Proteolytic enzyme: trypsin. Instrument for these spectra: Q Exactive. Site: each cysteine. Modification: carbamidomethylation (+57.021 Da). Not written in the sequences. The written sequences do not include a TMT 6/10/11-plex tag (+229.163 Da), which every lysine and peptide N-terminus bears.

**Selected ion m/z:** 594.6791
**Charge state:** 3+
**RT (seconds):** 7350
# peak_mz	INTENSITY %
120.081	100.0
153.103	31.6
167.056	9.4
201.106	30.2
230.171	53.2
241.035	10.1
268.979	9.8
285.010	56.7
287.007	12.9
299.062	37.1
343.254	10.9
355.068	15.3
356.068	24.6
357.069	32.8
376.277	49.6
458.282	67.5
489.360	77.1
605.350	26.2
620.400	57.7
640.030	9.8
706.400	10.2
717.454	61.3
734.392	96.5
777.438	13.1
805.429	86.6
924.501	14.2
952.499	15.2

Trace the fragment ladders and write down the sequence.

Neutral mass 1781.015 Da (precursor m/z 594.6791, 3+).

y ladder as read from the C-terminus, with water plus a proton (19.018) as the base:
y1 376.277: +357.259 = K(+229.16)
y2 489.360: +113.083 = L/I
y3 620.400: +131.040 = M
y4 717.454: +97.054 = P
Mass difference, last y ion to MH+: 1064.57 = an unread stretch

Beginning at a proton (1.007), read the b ions from the N-terminus:
b1 343.254: +342.247 = L/I with the terminal +229.16
b2 458.282: +115.028 = D
b3 605.350: +147.068 = F
b4 734.392: +129.042 = E
b5 805.429: +71.037 = A
b6 952.499: +147.070 = F

Joining the ladders at b 952.499 and y 717.454: 113.08 = L/I

The spectrum matches IDFEAFLPMLK, whose calculated mass is 1781.020 Da. Caveat: nothing in these steps tells L from I.

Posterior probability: 99%
Fragment annotation: 120.081 imm(F), 230.171 tag ion, 343.254 b1, 376.277 y1, 458.282 b2, 489.360 y2, 605.350 b3, 620.400 y3, 706.400 a4, 717.454 y4, 734.392 b4, 777.438 a5, 805.429 b5, 924.501 a6, 952.499 b6